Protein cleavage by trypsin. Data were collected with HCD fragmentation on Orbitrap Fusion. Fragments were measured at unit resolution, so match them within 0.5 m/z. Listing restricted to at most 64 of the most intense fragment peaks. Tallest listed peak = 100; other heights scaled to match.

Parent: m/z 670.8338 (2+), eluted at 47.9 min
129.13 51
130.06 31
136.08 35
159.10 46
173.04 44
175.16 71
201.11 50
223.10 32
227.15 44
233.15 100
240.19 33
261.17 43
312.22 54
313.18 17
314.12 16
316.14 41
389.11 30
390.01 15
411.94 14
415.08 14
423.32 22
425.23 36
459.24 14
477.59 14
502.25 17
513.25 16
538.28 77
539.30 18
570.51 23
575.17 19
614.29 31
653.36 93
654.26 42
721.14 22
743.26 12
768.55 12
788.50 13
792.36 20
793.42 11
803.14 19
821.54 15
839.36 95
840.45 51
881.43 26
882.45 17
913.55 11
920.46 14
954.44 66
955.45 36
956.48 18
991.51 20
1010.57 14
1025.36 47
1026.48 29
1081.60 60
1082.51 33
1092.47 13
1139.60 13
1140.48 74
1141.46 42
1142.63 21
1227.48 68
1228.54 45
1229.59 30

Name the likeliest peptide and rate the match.
ISDADWDIIHR - 99%

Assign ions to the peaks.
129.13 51 ?
130.06 31 ?
136.08 35 ?
159.10 46 immonium W
173.04 44 a(2)+
175.16 71 y(1)+
201.11 50 b(2)+
223.10 32 ?
227.15 44 ?
233.15 100 ?
240.19 33 ?
261.17 43 ?
312.22 54 y(2)+
313.18 17 ?
314.12 16 ?
316.14 41 b(3)+
389.11 30 ?
390.01 15 ?
411.94 14 ?
415.08 14 ?
423.32 22 ?
425.23 36 y(3)+
459.24 14 ?
477.59 14 ?
502.25 17 b(5)+
513.25 16 y(8)++
538.28 77 y(4)+
539.30 18 y(4)+ iso1
570.51 23 ?
575.17 19 ?
614.29 31 y(10)++
653.36 93 y(5)+
654.26 42 y(5)+ iso1
721.14 22 ?
743.26 12 ?
768.55 12 ?
788.50 13 ?
792.36 20 ?
793.42 11 ?
803.14 19 b(7)+
821.54 15 ?
839.36 95 y(6)+
840.45 51 y(6)+ iso1
881.43 26 ?
882.45 17 ?
913.55 11 ?
920.46 14 ?
954.44 66 y(7)+
955.45 36 y(7)+ iso1
956.48 18 ?
991.51 20 ?
1010.57 14 ?
1025.36 47 y(8)+
1026.48 29 y(8)+ iso1
1081.60 60 ?
1082.51 33 ?
1092.47 13 ?
1139.60 13 ?
1140.48 74 y(9)+
1141.46 42 y(9)+ iso1
1142.63 21 ?
1227.48 68 y(10)+
1228.54 45 y(10)+ iso1
1229.59 30 ?

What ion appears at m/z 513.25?
m/z: 513.25 | Ion: y(8)++ | Description: the last 8 residues (ADWDIIHR), charge 2+

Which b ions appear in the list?
b2, b3, b5 and b7.

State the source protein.
Peroxisomal multifunctional enzyme type 2 (hsd17b4.L, Q6GMC3), residues 112 to 122; number of other genes with the same peptide: 1.